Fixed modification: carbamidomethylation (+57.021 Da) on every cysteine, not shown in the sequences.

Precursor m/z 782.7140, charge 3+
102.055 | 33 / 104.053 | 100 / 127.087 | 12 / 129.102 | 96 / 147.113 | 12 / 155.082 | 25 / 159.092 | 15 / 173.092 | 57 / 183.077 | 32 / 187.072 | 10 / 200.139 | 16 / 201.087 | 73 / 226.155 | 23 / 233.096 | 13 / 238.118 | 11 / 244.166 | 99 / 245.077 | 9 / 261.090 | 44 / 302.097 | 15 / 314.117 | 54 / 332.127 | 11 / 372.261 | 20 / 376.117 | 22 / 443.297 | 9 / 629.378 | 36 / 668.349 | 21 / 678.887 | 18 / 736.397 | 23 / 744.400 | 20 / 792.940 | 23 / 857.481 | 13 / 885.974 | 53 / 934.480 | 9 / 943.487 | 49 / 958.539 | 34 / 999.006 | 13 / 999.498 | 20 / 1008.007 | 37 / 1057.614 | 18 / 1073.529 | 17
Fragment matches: y1 +K = 147.11 | y2 +P = 244.17 | y3 +K = 372.26 | y4 +A = 443.30 | y5 +W = 629.38 | y6 +D = 744.40 | y7 +L = 857.48 | y8 +T = 958.54 | y9 +V = 1057.61 | y12(2+) +GNK = 678.89 | y13(2+) +D = 736.40 | y14(2+) +I = 792.94 | y16(2+) +GE = 885.97 | y17(2+) +D = 943.49 | y18(2+) +E = 1008.01 | y19(2+) +M = 1073.53 | b2 +EA = 201.09 | b3 +M = 332.13 | y1-H2O = 129.10 | y2-H2O = 226.16 | y17-H2O(2+) = 934.48 | y18-H2O(2+) = 999.01 | y18-NH3(2+) = 999.50 | b2-H2O = 183.08 | b3-H2O = 314.12 | a1 = 102.06 | a2 = 173.09 | GE internal = 187.07 | AK internal = 200.14 | ME-CO internal = 233.10 | ED internal = 245.08 | ME internal = 261.09 | EDG internal = 302.10 | MED internal = 376.12 | Imm-M = 104.05 | Imm-W = 159.09
Sequences that fit:
1) EAMEDGEIDGNKVTLDWAKPK - confident, 99%
Mods: none
Elemental formula: C101H160N26O36S
Error: -0.3 ppm
Share of listed intensity explained: 94%
Bond coverage: 16 of 20
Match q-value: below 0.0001
Source protein: Nucleolin (NCL, P19338)
Location: 628-648
Protein's organism: Homo sapiens

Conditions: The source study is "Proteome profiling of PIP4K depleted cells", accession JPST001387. The analysed material came from Homo sapiens. Digestion protease: trypsin. Measurements were performed with Q Exactive as the instrument.